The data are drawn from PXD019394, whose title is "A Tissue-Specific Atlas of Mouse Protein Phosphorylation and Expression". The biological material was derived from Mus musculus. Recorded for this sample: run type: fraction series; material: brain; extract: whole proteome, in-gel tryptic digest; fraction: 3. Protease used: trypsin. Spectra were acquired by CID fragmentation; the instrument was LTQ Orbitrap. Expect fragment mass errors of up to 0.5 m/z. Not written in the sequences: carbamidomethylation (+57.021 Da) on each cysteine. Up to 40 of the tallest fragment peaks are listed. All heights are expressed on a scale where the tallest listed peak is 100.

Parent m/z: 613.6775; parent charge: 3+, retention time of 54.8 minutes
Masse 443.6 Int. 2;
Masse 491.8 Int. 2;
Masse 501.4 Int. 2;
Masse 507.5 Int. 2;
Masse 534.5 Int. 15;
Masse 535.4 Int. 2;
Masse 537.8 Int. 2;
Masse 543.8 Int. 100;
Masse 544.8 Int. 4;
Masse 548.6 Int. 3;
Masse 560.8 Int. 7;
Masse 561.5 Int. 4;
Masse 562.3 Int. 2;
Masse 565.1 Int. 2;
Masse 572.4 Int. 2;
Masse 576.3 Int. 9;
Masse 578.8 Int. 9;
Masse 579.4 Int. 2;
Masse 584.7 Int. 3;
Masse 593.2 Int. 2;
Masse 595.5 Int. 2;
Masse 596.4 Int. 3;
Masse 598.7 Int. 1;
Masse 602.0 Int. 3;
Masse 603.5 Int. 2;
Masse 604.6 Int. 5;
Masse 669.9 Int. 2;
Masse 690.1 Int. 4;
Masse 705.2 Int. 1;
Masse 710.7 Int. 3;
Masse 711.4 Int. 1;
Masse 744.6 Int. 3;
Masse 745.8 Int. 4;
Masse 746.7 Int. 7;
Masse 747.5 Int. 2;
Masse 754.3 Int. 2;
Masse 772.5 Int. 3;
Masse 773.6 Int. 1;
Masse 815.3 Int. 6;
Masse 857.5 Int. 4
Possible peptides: {"LPHISSHPLLQDLAAAR": "99%"}
Mods: none
Theoretical neutral mass: 1838.0163 Da
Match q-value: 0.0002
Neutral mass: 1838.011 Da
Residues the ladder does not order: S5-H7, P8-L9, Q11-D12, L13-R17
Interpreted peaks: 543.8 [y15³⁺]; 534.5 [y10²⁺]; 576.3 [y16³⁺]; 746.7 [y14²⁺]; 815.3 [y15²⁺]; 690.1 [y13²⁺]; 857.5 [y8]; 744.6 [y7]; 772.5 [b7]; 501.4 [y5]; 773.6 [b7+i]